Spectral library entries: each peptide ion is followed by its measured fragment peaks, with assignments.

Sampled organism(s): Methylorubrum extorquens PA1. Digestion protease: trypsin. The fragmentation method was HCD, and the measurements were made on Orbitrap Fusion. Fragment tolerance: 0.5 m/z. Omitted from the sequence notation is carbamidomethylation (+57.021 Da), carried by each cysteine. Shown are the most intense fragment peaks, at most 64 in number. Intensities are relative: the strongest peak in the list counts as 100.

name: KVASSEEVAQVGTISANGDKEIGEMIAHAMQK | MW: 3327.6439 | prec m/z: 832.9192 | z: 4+
mass & Abundance [%] & Ion \\
129.24 & 18 &  \\
185.03 & 17 &  \\
187.07 & 26 &  \\
515.38 & 28 & b10²⁺ \\
516.25 & 15 &  \\
564.76 & 32 & b11²⁺ \\
579.40 & 14 &  \\
614.33 & 26 & y5 \\
615.40 & 25 &  \\
634.94 & 17 &  \\
636.64 & 24 &  \\
644.47 & 38 &  \\
672.42 & 15 &  \\
678.39 & 19 &  \\
685.39 & 35 & y6 \\
688.07 & 15 &  \\
702.47 & 23 &  \\
715.46 & 25 & y20³⁺ \\
728.71 & 24 &  \\
729.58 & 15 &  \\
731.47 & 19 & b7 \\
732.65 & 87 &  \\
734.48 & 25 &  \\
755.85 & 14 &  \\
758.21 & 14 &  \\
804.64 & 41 &  \\
810.61 & 42 &  \\
828.62 & 26 & precursor-H2O⁴⁺ \\
829.58 & 40 & y15²⁺ \\
857.38 & 54 &  \\
886.73 & 16 & y16²⁺ \\
901.54 & 50 & b9 \\
922.22 & 29 & y17²⁺ \\
929.58 & 19 & y8 \\
934.97 & 25 &  \\
956.68 & 46 &  \\
960.91 & 15 &  \\
965.77 & 86 & y18²⁺ \\
966.73 & 24 &  \\
970.11 & 24 &  \\
971.07 & 43 &  \\
1022.33 & 26 & y19²⁺ \\
1029.57 & 48 & b10 \\
1049.92 & 22 &  \\
1055.71 & 17 &  \\
1061.98 & 18 &  \\
1066.35 & 20 &  \\
1067.78 & 52 & y31³⁺ \\
1072.74 & 34 & y20²⁺ \\
1073.58 & 43 &  \\
1092.29 & 50 &  \\
1093.03 & 16 &  \\
1093.91 & 15 &  \\
1101.43 & 100 & y21²⁺ \\
1102.66 & 35 &  \\
1108.27 & 18 &  \\
1112.48 & 16 &  \\
1113.63 & 17 &  \\
1128.60 & 18 & b11 \\
1142.41 & 23 &  \\
1151.04 & 23 & y22²⁺ \\
1152.15 & 14 &  \\
1266.45 & 16 & b25²⁺ \\
1423.30 & 19 &  \\
Est. probability: 99%

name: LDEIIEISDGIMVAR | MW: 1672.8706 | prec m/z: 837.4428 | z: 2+
mass & Abundance [%] & Ion \\
120.29 & 11 &  \\
185.06 & 18 &  \\
197.21 & 18 &  \\
201.14 & 15 & a2 \\
203.06 & 12 &  \\
213.13 & 18 &  \\
215.26 & 23 &  \\
229.24 & 45 & b2 \\
230.14 & 13 &  \\
243.21 & 24 &  \\
246.16 & 15 & y2 \\
260.29 & 14 &  \\
342.38 & 12 &  \\
356.25 & 20 &  \\
358.16 & 71 & b3 \\
392.14 & 14 &  \\
425.32 & 19 &  \\
438.14 & 23 &  \\
443.25 & 36 & a4 \\
446.07 & 20 &  \\
450.31 & 11 &  \\
456.36 & 14 &  \\
467.24 & 16 &  \\
471.28 & 49 & b4 \\
472.10 & 22 &  \\
517.22 & 13 &  \\
556.07 & 21 &  \\
584.38 & 12 & b5 \\
586.79 & 12 &  \\
589.36 & 21 & y5 \\
633.08 & 23 &  \\
640.25 & 12 &  \\
646.45 & 29 & y6 \\
652.34 & 39 &  \\
689.37 & 13 &  \\
695.54 & 13 &  \\
726.80 & 12 &  \\
736.37 & 31 &  \\
779.40 & 14 &  \\
786.09 & 19 &  \\
797.58 & 18 &  \\
798.99 & 14 &  \\
820.52 & 22 &  \\
848.39 & 76 & y8 \\
849.13 & 18 &  \\
903.22 & 21 &  \\
918.20 & 16 &  \\
946.78 & 14 &  \\
948.72 & 56 &  \\
960.64 & 12 &  \\
961.55 & 60 & y9 \\
993.78 & 14 &  \\
1088.46 & 12 &  \\
1090.52 & 100 & y10 \\
1091.71 & 32 & y10+i \\
1104.70 & 14 &  \\
1131.94 & 16 &  \\
1155.27 & 15 &  \\
1163.66 & 15 &  \\
1178.21 & 16 &  \\
1203.83 & 41 & y11 \\
1204.78 & 12 & y11+i \\
1217.77 & 20 &  \\
1218.67 & 13 &  \\
Est. probability: 99%

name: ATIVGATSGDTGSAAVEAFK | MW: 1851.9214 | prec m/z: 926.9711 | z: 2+
mass & Abundance [%] & Ion \\
157.10 & 16 &  \\
173.12 & 16 & b2 \\
268.09 & 100 &  \\
286.13 & 43 & b3 \\
294.21 & 14 & y2 \\
313.23 & 12 &  \\
343.19 & 15 &  \\
357.25 & 13 &  \\
365.20 & 19 & y3 \\
367.22 & 19 &  \\
372.96 & 15 &  \\
382.31 & 16 &  \\
385.17 & 12 &  \\
396.14 & 17 &  \\
424.28 & 44 & b5-H2O \\
426.20 & 12 &  \\
442.26 & 12 & b5 \\
472.33 & 14 &  \\
494.36 & 22 & y4 \\
495.28 & 48 & b6-H2O \\
505.41 & 17 &  \\
513.21 & 17 &  \\
548.53 & 12 & y11²⁺ \\
567.95 & 12 &  \\
572.96 & 13 &  \\
593.45 & 21 & y5 \\
594.19 & 14 &  \\
596.33 & 15 &  \\
600.46 & 13 &  \\
656.52 & 13 &  \\
665.51 & 18 &  \\
675.17 & 17 &  \\
683.73 & 18 &  \\
703.03 & 12 &  \\
717.95 & 11 &  \\
726.32 & 18 &  \\
731.43 & 18 &  \\
734.76 & 17 &  \\
735.55 & 22 & y7 \\
775.56 & 20 &  \\
805.57 & 15 & y8-NH3 \\
812.28 & 15 &  \\
822.05 & 12 &  \\
844.54 & 12 &  \\
879.53 & 29 & y9 \\
899.48 & 22 &  \\
900.75 & 24 &  \\
905.44 & 12 &  \\
912.02 & 14 &  \\
917.72 & 17 &  \\
920.57 & 15 &  \\
922.55 & 15 &  \\
929.02 & 28 &  \\
963.43 & 15 &  \\
980.68 & 21 & y10 \\
1083.39 & 16 &  \\
1095.67 & 14 & y11 \\
1152.66 & 66 & y12 \\
1239.76 & 54 & y13 \\
1240.75 & 12 & y13+i \\
1340.80 & 21 & y14 \\
1341.74 & 24 & b16-H2O \\
1411.94 & 26 &  \\
1468.80 & 30 & y16 \\
Est. probability: 99%